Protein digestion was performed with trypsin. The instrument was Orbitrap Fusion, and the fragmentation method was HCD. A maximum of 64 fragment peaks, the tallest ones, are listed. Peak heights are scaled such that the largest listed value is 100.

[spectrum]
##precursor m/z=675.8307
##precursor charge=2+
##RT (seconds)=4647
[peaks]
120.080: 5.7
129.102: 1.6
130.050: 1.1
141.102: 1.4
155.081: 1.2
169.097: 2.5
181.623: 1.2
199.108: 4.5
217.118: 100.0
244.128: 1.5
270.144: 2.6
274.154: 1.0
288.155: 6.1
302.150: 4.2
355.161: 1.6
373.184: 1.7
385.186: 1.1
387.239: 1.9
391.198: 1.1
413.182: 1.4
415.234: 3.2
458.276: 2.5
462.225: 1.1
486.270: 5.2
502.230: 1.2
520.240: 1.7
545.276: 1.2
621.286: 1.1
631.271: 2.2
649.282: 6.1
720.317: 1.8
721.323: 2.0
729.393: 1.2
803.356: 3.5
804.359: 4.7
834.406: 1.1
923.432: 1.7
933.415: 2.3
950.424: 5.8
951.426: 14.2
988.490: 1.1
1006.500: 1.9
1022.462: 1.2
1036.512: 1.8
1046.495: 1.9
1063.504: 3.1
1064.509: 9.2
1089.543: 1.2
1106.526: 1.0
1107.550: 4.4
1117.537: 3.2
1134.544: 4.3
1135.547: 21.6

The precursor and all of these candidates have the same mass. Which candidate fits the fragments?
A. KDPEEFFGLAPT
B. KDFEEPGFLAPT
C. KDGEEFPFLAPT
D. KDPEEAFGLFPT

Answer: B
Matched ions (b and y): 7 for A, 10 for B, 8 for C and 4 for D.

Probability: 99%
Peak labels: {"217.12": "y2", "288.16": "y3", "244.13": "b2", "391.20": "b3", "520.24": "b4", "649.28": "b5", "803.36": "b7", "950.42": "b8", "1063.50": "b9", "1134.54": "b10", "199.11": "y2-H2O", "270.14": "y3-H2O", "373.18": "b3-H2O", "502.23": "b4-H2O", "631.27": "b5-H2O", "621.29": "a5", "141.10": "internal AP-CO", "155.08": "internal PG", "169.10": "internal AP", "302.15": "internal PGF", "415.23": "internal PGFL", "486.27": "internal PGFLA", "120.08": "immonium F"}